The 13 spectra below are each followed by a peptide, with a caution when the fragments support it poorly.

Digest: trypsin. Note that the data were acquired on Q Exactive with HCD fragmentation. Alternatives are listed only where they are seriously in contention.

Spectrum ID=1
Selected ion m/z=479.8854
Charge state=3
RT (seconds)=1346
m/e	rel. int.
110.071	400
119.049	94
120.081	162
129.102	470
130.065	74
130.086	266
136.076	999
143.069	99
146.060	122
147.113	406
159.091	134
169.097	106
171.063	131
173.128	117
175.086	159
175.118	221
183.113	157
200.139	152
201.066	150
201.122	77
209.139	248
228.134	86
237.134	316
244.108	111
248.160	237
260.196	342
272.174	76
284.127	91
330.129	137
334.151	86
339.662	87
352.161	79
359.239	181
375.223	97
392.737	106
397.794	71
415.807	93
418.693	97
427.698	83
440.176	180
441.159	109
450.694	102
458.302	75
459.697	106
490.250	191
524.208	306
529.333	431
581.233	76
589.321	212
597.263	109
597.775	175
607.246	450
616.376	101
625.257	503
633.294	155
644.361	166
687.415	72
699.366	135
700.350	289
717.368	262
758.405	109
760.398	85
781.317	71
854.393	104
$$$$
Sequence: unassigned

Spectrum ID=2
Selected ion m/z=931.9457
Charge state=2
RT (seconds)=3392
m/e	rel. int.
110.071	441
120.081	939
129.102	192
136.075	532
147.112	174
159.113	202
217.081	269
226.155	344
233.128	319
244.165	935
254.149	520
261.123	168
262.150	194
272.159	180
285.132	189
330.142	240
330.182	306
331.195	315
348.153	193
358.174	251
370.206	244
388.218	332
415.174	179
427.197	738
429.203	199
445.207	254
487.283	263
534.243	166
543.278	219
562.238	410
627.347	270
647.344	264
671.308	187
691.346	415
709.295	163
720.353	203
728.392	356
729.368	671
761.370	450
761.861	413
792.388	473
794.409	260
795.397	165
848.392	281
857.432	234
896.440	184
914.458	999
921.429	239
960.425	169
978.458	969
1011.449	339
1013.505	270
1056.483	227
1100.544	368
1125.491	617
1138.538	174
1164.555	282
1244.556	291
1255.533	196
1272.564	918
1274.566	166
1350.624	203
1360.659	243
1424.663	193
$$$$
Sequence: GTIIEM(ox)FNM(ox)FSGGALSR, probability 0.50
Fragment annotation: 120.081 (Imm-F) | 244.165 (a_3) | 254.149 (b_3-H2O) | 262.150 (y_2) | 272.159 (b_3) | 543.278 (y_6-NH3) | 647.344 (y_7) | 794.409 (y_8)

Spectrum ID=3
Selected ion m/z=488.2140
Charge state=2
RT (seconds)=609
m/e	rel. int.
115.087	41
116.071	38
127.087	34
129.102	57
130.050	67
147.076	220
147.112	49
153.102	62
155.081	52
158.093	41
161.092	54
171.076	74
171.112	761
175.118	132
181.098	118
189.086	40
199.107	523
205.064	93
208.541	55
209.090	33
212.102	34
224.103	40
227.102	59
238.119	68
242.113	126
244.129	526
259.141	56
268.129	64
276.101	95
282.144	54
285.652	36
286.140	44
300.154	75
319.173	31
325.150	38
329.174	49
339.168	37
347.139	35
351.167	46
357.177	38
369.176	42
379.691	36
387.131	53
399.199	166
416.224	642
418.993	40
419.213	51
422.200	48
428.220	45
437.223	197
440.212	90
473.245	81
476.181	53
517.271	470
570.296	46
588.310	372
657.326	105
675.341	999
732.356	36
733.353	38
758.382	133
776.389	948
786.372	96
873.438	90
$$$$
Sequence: M(ox)GAAEQQPQ, probability 0.80
Fragment annotation: 130.050 (y_1-NH3) | 147.076 (y_1) | 205.064 (b_2) | 212.102 (b_3-CH4SO) | 227.102 (y_2-NH3) | 244.129 (y_2) | 276.101 (b_3) | 347.139 (b_4) | 476.181 (b_5)

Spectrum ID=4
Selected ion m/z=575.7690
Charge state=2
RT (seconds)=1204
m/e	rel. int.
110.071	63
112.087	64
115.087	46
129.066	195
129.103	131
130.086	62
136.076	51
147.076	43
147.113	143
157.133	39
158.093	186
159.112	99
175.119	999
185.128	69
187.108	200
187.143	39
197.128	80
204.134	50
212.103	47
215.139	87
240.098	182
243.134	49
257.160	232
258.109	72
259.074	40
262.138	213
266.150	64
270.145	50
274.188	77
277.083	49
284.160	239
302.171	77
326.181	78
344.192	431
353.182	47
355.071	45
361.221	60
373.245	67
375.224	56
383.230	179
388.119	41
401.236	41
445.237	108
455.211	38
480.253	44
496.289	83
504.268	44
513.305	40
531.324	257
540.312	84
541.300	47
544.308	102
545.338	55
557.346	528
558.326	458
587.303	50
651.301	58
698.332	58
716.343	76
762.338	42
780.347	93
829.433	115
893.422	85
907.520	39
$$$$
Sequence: EQLEM(ox)EIDK, probability 0.90
Fragment annotation: 129.103 (y_1-H2O) | 130.086 (y_1-NH3) | 147.113 (y_1) | 240.098 (b_2-H2O) | 258.109 (b_2) | 262.138 (y_2) | 353.182 (b_3-H2O) | 375.224 (y_3) | 504.268 (y_4) | 587.303 (y_5-CH4SO) | 651.301 (y_5) | 716.343 (y_6-CH4SO) | 762.338 (y_6-H2O) | 780.347 (y_6) | 829.433 (y_7-CH4SO) | 893.422 (y_7)

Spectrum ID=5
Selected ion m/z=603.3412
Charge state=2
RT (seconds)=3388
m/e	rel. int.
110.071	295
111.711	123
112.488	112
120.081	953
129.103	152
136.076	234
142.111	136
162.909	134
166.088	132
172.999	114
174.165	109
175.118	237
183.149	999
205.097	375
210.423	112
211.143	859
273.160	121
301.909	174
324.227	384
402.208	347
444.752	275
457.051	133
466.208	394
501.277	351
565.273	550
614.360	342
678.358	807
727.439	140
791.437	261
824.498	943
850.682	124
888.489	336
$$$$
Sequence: FGLPLLVGM(ox)SR, probability 0.98
Fragment annotation: 120.081 (Imm-F) | 175.118 (y_1) | 205.097 (b_2) | 324.227 (LPL internal) | 402.208 (y_4-CH4SO) | 444.752 (y_8++) | 466.208 (y_4) | 501.277 (y_5-CH4SO) | 565.273 (y_5) | 614.360 (y_6-CH4SO) | 678.358 (y_6) | 727.439 (y_7-CH4SO) | 791.437 (y_7) | 824.498 (y_8-CH4SO) | 888.489 (y_8)

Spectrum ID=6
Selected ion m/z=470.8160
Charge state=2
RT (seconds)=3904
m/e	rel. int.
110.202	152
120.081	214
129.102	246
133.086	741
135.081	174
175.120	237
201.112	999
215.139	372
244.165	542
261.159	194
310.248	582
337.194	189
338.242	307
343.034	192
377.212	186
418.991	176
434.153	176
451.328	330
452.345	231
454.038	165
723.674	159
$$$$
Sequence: none found

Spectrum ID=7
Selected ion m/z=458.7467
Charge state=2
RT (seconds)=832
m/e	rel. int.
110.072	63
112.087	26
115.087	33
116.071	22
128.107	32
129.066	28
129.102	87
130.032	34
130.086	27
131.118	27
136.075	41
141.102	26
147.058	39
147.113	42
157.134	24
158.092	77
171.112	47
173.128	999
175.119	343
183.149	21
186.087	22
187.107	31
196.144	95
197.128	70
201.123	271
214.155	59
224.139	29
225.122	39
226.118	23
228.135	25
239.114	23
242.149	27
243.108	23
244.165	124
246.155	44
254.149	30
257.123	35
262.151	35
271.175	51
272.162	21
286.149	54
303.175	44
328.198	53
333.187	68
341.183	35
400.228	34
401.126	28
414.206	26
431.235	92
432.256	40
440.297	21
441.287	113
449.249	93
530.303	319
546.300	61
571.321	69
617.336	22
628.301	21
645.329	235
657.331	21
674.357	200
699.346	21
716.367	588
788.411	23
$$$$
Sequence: SLADVQQR, probability 0.95
Fragment annotation: 112.087 (Imm-R-NH3) | 158.092 (y_1-NH3) | 173.128 (a_2) | 175.119 (y_1) | 201.123 (b_2) | 228.135 (VQ internal) | 244.165 (a_3) | 254.149 (b_3-H2O) | 257.123 (QQ internal) | 272.162 (b_3) | 286.149 (y_2-NH3) | 303.175 (y_2) | 414.206 (y_3-NH3) | 431.235 (y_3) | 530.303 (y_4) | 628.301 (y_5-NH3) | 645.329 (y_5) | 699.346 (y_6-NH3) | 716.367 (y_6)

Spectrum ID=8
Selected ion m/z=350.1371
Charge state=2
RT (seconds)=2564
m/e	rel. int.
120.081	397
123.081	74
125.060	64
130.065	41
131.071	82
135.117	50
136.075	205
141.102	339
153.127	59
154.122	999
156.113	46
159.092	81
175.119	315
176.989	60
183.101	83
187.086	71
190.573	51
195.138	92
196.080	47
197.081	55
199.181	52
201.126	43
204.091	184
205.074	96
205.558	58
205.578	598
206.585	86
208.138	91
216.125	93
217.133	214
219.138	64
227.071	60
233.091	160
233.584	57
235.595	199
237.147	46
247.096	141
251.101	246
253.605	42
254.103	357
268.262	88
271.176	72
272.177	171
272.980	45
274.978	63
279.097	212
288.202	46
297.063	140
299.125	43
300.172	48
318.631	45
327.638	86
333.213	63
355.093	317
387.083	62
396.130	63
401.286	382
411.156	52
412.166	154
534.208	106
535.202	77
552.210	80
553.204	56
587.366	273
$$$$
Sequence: unassigned

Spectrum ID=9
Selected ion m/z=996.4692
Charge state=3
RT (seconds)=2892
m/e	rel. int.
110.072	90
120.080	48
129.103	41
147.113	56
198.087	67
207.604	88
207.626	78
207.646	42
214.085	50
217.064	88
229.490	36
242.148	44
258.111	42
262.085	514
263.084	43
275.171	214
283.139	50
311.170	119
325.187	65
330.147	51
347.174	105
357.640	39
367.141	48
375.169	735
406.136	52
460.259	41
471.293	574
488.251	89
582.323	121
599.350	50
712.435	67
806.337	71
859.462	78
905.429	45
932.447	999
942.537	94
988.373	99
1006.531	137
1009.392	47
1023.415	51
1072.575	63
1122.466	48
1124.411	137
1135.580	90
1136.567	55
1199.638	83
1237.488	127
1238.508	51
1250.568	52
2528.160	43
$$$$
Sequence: no peptide assigned

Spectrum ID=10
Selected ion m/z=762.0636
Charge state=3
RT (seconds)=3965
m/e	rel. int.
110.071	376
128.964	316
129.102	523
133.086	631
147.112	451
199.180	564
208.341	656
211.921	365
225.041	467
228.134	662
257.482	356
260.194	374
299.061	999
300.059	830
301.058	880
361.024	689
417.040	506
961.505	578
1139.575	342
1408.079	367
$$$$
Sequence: none found

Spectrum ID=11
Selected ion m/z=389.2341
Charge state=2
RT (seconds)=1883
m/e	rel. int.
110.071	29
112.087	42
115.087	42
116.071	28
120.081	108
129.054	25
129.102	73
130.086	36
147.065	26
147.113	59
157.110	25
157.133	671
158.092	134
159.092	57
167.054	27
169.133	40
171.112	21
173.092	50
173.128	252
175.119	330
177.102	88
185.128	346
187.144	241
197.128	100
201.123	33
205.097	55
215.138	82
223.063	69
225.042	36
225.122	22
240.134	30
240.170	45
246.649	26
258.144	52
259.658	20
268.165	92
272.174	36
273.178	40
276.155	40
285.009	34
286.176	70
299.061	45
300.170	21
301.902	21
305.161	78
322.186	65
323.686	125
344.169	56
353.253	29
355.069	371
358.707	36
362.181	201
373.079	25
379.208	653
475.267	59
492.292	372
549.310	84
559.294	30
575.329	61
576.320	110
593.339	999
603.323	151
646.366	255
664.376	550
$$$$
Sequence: LATLGFR, probability 0.95
Fragment annotation: 112.087 (Imm-R-NH3) | 120.081 (Imm-F) | 157.133 (a_2) | 158.092 (y_1-NH3) | 171.112 (LG internal) | 173.092 (AT internal) | 175.119 (y_1) | 177.102 (GF-CO internal) | 185.128 (b_2) | 187.144 (TL-CO internal) | 197.128 (TL-H2O internal) | 205.097 (GF internal) | 215.138 (TL internal) | 246.649 (y_4++) | 268.165 (b_3-H2O) | 286.176 (b_3) | 305.161 (y_2-NH3) | 322.186 (y_2) | 323.686 (y_6-H2O++) | 362.181 (y_3-NH3) | 379.208 (y_3) | 475.267 (y_4-NH3) | 492.292 (y_4) | 575.329 (y_5-H2O) | 593.339 (y_5) | 646.366 (y_6-H2O) | 664.376 (y_6)

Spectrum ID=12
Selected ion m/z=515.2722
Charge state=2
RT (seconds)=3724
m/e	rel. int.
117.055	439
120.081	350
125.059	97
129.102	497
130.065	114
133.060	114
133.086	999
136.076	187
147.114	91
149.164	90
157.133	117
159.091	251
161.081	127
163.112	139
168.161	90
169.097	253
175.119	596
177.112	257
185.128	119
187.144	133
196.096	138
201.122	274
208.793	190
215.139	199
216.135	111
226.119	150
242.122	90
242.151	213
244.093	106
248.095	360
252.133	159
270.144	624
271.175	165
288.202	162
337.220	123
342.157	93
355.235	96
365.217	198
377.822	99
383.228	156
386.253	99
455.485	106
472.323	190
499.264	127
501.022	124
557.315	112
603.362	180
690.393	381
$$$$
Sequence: unknown

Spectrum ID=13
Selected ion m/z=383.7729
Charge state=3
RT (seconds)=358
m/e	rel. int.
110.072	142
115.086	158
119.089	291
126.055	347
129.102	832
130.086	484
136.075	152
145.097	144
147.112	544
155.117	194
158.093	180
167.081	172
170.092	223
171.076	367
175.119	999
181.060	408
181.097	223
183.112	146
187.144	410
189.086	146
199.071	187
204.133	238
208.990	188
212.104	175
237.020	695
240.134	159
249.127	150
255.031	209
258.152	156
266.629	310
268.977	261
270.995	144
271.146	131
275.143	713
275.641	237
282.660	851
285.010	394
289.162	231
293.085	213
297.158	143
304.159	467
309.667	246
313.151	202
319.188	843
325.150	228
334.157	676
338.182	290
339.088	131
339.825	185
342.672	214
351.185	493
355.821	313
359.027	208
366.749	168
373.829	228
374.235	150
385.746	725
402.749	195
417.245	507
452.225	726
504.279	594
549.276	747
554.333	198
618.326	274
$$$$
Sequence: none found